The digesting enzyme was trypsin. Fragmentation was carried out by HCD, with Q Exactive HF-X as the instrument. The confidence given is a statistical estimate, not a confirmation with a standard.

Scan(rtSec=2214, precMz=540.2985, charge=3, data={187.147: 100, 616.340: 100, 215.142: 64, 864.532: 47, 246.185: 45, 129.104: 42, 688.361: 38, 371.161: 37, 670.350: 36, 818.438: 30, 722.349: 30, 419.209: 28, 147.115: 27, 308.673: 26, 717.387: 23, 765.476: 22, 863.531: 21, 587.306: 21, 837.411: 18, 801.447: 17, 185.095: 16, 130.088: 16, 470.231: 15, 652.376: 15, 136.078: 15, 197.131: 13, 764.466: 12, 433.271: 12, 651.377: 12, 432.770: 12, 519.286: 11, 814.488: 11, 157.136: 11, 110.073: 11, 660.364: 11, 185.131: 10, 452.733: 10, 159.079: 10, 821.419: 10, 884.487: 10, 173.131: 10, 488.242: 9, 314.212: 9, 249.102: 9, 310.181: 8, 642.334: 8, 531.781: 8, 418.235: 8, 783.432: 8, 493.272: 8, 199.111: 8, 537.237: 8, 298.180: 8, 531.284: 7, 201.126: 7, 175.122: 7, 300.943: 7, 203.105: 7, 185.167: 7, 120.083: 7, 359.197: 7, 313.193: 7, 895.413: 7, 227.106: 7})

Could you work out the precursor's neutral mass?
1617.874 Da, calculated as (m/z − 1.00728) × 3.

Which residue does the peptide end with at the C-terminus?
Residue: lysine (K).

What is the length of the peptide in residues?
Residue count: 15.

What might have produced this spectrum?
KEETVTITTPTGDVK 0.99

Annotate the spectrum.
147.12	y(1)
246.19	y(2)
418.24	y(4)
519.29	y(5)
616.34	y(6)
308.67	y(6)(2+)
717.39	y(7)
359.20	y(7)(2+)
818.44	y(8)
488.24	b(4)
587.31	b(5)
688.36	b(6)
801.45	b(7)
129.10	y(1)-H2O
130.09	y(1)-NH3
185.10	b(3)-H2O(2+)
470.23	b(4)-H2O
670.35	b(6)-H2O
783.43	b(7)-H2O
884.49	b(8)-H2O
493.27	b(9)-H2O(2+)
660.36	a(6)
314.21	internal VTI
371.16	internal PTGD